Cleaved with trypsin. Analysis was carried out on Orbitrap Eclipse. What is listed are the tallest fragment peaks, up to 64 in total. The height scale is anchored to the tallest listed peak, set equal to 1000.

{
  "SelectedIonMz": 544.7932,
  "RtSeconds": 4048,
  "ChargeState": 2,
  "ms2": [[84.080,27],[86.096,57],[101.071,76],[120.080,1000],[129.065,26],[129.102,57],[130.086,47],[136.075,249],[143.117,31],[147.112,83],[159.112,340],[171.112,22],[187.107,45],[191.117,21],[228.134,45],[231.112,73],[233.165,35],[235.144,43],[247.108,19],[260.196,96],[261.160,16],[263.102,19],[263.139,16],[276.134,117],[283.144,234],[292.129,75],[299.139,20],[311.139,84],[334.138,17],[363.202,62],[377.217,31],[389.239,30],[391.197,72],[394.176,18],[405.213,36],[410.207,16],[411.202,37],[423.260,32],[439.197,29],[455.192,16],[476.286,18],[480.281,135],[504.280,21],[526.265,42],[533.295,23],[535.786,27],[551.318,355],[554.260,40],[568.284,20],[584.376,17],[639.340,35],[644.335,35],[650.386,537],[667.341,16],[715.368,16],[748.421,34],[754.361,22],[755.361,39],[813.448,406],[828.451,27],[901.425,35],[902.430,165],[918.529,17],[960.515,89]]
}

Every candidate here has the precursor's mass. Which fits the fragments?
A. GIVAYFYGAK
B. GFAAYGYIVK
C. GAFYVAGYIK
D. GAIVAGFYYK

(C)

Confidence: almost certain, 99%
What each peak is: 147.112: y1, 260.196: y2, 423.260: y3, 480.281: y4, 551.318: y5, 650.386: y6, 813.448: y7, 960.515: y8, 129.065: b2, 276.134: b3, 439.197: b4, 129.102: y1-H2O, 130.086: y1-NH3, 101.071: a2, 411.202: a4, 535.786: parent-H2O++, 143.117: internal VA-CO, 171.112: internal VA, 228.134: internal VAG, 235.144: internal YV-CO, 263.139: internal YV, 283.144: internal FY-CO, 292.129: internal AGY, 311.139: internal FY, 391.197: internal YVAG, 405.213: internal AGYI, 410.207: internal FYV, 84.080: imm K-NH3, 86.096: imm L/I, 120.080: imm F, 136.075: imm Y